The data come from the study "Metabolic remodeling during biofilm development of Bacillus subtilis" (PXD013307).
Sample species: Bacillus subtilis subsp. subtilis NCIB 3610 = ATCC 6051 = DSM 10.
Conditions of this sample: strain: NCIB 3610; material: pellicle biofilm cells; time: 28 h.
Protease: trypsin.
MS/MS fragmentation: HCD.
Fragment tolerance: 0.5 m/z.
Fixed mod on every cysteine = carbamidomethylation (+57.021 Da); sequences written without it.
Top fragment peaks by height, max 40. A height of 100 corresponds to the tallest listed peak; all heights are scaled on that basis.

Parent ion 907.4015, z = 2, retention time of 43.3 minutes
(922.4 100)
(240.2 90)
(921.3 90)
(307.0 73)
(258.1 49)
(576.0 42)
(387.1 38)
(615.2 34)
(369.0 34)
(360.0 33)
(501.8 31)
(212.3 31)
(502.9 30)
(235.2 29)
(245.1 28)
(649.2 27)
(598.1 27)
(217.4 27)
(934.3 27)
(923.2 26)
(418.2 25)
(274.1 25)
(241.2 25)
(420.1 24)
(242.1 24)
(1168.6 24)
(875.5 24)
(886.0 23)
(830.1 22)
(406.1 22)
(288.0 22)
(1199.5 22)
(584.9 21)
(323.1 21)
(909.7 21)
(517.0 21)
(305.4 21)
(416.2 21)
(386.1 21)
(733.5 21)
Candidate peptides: {"EQEQTNYPMCLLCK": 0.90}
PTMs: only the fixed ones
Formula: C75H120N20O26S3
Theoretical neutral mass: 1812.7845 Da
Precursor error: +2.2 ppm
Cleavages seen: 5 of 13
Protein: Galactose-1-phosphate uridylyltransferase (galT, P39575)
Protein positions: 169-182
Protein's organism: Bacillus subtilis
Measured neutral mass: 1812.788 Da
Peaks accounted for: b2-H2O (240.2), b2 (258.1), y2 (307.0), b3-H2O (369.0), b3 (387.1), y3 (420.1), b5-H2O (598.1), y7 (921.3)